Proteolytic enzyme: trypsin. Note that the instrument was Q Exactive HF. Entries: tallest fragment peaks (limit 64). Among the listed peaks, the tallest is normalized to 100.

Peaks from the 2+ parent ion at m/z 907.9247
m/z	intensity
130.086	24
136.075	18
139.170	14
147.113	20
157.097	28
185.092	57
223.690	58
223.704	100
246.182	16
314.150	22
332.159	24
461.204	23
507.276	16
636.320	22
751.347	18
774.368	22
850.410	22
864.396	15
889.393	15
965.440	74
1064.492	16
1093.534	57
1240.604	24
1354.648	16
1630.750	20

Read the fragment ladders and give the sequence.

The neutral mass is 1813.835 Da for the 2+ precursor at m/z 907.9247.

Beginning at water plus a proton (19.018), read the y ions from the C-terminus:
y1 147.113: +128.095 = K
y2 246.182: +99.069 = V
y? 507.276: +261.094 = a gap, perhaps C(+57.02) + T, or F + N, or M(+15.99) + N
y? 636.320: +129.044 = E
y? 751.347: +115.027 = D
y? 1093.534: +342.187 = a gap, perhaps R + W
y? 1240.604: +147.070 = F
y? 1354.648: +114.044 = N
y? 1630.750: +276.102 = a gap, perhaps E + F
Interval from the last y ion to the full peptide (MH+): 184.09 = a gap, perhaps P + S

Series: b; read from: N-terminus; start: a proton (1.007):
b2 185.092: +184.085 = a gap, perhaps P + S
b3 332.159: +147.067 = F
b4 461.204: +129.045 = E
b? 850.410: +389.206 = a stretch that the mass alone does not identify
b? 965.440: +115.030 = D

Between the cleavages of b 850.410 and y 1093.534, by the precursor mass: 128.09 = K
Between the cleavages of b 965.440 and y 751.347, by the precursor mass: 99.06 = V

Combined: [184.085 Da]FENFKDVDE[261.094 Da]VK. These steps give only the mass of each gap.

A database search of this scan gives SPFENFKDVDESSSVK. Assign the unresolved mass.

184.085 = SP (calculated 184.085)
261.094 = SSS (calculated 261.096)
Calculated mass 1813.837 Da; observed 1813.835 Da.

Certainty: high, 99%
Peak assignments:
| m/z | ion |
|---|---|
| 130.086 | y1-NH3 |
| 147.113 | y1 |
| 157.097 | a2 |
| 185.092 | b2 |
| 246.182 | y2 |
| 314.150 | b3-H2O |
| 332.159 | b3 |
| 461.204 | b4 |
| 507.276 | y5 |
| 636.320 | y6 |
| 751.347 | y7 |
| 850.410 | b7 |
| 965.440 | b8 |
| 1093.534 | y10 |
| 1240.604 | y11 |
| 1354.648 | y12 |
| 1630.750 | y14 |